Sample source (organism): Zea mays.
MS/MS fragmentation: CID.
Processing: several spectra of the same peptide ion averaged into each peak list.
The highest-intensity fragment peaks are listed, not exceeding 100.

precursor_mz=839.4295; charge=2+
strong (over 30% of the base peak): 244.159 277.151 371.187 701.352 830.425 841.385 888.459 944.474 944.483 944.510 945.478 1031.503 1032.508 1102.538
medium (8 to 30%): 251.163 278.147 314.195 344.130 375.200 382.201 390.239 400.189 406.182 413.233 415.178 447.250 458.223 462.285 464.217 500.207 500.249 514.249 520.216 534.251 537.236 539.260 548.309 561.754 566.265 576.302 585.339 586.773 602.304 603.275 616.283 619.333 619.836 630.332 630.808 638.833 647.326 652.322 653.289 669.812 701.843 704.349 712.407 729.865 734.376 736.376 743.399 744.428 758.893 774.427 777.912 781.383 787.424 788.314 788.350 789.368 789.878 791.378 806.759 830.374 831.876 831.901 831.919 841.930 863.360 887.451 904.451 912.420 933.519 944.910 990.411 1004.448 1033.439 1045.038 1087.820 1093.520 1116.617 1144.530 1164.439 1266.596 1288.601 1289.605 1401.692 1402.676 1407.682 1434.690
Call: YLIGEASGGSGTPLMPK (confidence 99%)
Calculated mass: 1676.8444 Da; Backbone bonds with an ion: 12 of 16
Fragment matches: 244.159 (y2), 277.151 (b2), 371.187 (internal IGEA), 375.200 (y3), 390.239 (b3), 413.233 (internal LIGE), 447.250 (b4), 464.217 (y10-NH3(2+)), 576.302 (b5), 585.339 (y5), 616.283 (y13(2+)), 619.333 (a6), 647.326 (b6), 701.352 (y15(2+)), 701.843 (y15(2+)+i), 734.376 (b7), 743.399 (y7), 791.378 (b8), 830.374 (b9-H2O), 830.425 (y8), 887.451 (y9), 944.483 (y10), 945.478 (y10+i), 1031.503 (y11), 1032.508 (y11+i), 1093.520 (b12), 1102.538 (y12), 1288.601 (y14), 1289.605 (y14+i), 1401.692 (y15), 1402.676 (y15+i), 1434.690 (b15)